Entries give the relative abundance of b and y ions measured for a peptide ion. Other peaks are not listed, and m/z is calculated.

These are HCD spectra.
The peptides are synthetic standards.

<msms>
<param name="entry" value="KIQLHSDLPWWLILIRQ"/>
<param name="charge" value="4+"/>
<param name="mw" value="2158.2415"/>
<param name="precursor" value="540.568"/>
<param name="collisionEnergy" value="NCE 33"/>
<mz>147.08 265.18 303.18 321.72 370.24 406.89 411.73 416.26 468.27 468.92 483.33 516.80 529.35 609.84 620.39 642.43 702.87 755.51 759.42 822.45 935.53 941.59 1218.66</mz>
<intensity>9 4 8 5 1 1 5 48 14 3 2 33 100 47 3 90 46 36 15 4 15 4 7</intensity>
<assignment>"y1" "y4(2+)" "y2" "y5(2+)" "b3" "b10(3+)" "b7(2+)" "y3" "b8(2+)" "b11(3+)" "b4" "b9(2+)" "y4" "b10(2+)" "b5" "y5" "b11(2+)" "y6" "b12(2+)" "b7" "b8" "y7" "b10"</assignment>
</msms>

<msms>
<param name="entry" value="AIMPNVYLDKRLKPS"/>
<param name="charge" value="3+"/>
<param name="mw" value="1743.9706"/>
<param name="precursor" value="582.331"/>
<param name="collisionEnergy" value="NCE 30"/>
<mz>185.13 203.10 316.17 331.20 364.74 560.33 609.86 666.89 715.41 728.48 780.93 837.47 843.50 956.59 1119.65 1218.72</mz>
<intensity>34 14 3 1 18 6 5 11 100 6 46 1 3 2 5 1</intensity>
<assignment>"b2" "y2" "b3" "y3" "y6(2+)" "y9(2+)" "y10(2+)" "y11(2+)" "y12(2+)" "y6" "y13(2+)" "y14(2+)" "y7" "y8" "y9" "y10"</assignment>
</msms>

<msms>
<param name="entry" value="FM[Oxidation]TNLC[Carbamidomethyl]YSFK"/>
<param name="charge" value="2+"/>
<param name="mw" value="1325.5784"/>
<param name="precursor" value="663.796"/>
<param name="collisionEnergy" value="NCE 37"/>
<mz>147.11 294.18 295.11 381.21 396.16 544.28 623.29 704.31 817.39 931.43 1032.48</mz>
<intensity>64 61 46 100 8 75 10 96 39 41 73</intensity>
<assignment>"y1" "y2" "b2" "y3" "b3" "y4" "b5" "y5" "y6" "y7" "y8"</assignment>
</msms>

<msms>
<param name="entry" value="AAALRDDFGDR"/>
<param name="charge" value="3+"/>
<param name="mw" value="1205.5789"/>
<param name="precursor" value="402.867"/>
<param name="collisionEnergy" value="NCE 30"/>
<mz>143.08 175.12 214.12 347.17 440.70 494.24 497.24 532.76 568.28 609.26 724.29</mz>
<intensity>16 18 2 6 3 18 21 100 49 3 6</intensity>
<assignment>"b2" "y1" "b3" "y3" "y7(2+)" "y4" "y8(2+)" "y9(2+)" "y10(2+)" "y5" "y6"</assignment>
</msms>

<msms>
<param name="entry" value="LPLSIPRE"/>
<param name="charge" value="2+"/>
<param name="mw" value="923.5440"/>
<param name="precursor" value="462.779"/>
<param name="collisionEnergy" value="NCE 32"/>
<mz>211.14 324.23 401.21 406.24 411.26 514.30 601.33 714.41 811.47</mz>
<intensity>37 1 20 44 2 9 100 73 25</intensity>
<assignment>"b2" "b3" "y3" "y7(2+)" "b4" "y4" "y5" "y6" "y7"</assignment>
</msms>

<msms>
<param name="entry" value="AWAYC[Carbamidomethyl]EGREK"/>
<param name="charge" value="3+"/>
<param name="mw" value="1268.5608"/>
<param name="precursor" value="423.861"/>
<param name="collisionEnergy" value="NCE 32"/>
<mz>147.11 245.14 258.12 276.16 329.16 389.68 432.26 471.21 489.28 506.73 599.77 618.32 778.35 941.41 1012.45</mz>
<intensity>8 2 36 2 2 52 2 43 40 45 4 52 100 15 7</intensity>
<assignment>"y1" "y4(2+)" "b2" "y2" "b3" "y6(2+)" "y3" "y7(2+)" "y4" "y8(2+)" "y9(2+)" "y5" "y6" "y7" "y8"</assignment>
</msms>

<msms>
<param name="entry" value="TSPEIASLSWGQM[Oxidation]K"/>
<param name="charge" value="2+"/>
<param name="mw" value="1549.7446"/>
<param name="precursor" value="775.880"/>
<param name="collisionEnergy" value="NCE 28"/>
<mz>147.11 189.09 294.15 415.18 422.21 479.23 528.27 599.30 665.31 681.84 725.36 752.34 865.42 952.46 1023.49 1136.58 1265.62 1362.67</mz>
<intensity>4 7 7 12 4 20 7 1 18 100 2 37 14 46 60 31 9 12</intensity>
<assignment>"y1" "b2" "y2" "b4" "y3" "y4" "b5" "b6" "y5" "y12(2+)" "y13(2+)" "y6" "y7" "y8" "y9" "y10" "y11" "y12"</assignment>
</msms>

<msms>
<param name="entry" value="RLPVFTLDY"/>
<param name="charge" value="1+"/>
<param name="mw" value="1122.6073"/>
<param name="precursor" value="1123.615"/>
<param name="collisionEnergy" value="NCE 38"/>
<mz>182.08 270.19 297.11 466.31 613.38 714.43 827.51 942.54</mz>
<intensity>7 39 13 8 11 13 21 100</intensity>
<assignment>"y1" "b2" "y2" "b4" "b5" "b6" "b7" "b8"</assignment>
</msms>

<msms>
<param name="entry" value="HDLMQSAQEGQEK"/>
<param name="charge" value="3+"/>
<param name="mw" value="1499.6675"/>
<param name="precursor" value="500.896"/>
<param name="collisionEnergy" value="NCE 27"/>
<mz>147.11 253.09 276.16 313.14 356.66 359.67 366.18 392.18 395.19 404.21 438.71 461.24 497.22 520.73 590.28 625.28 682.31 712.31 718.34 783.35 789.37 876.41 911.40</mz>
<intensity>9 13 9 17 15 9 43 2 5 2 2 57 82 2 76 45 2 36 100 16 31 35 5</intensity>
<assignment>"y1" "b2" "y2" "b5(2+)" "b6(2+)" "y6(2+)" "b3" "b7(2+)" "y7(2+)" "y3" "y8(2+)" "y4" "b4" "b9(2+)" "y5" "b5" "y12(2+)" "b6" "y6" "b7" "y7" "y8" "b8"</assignment>
</msms>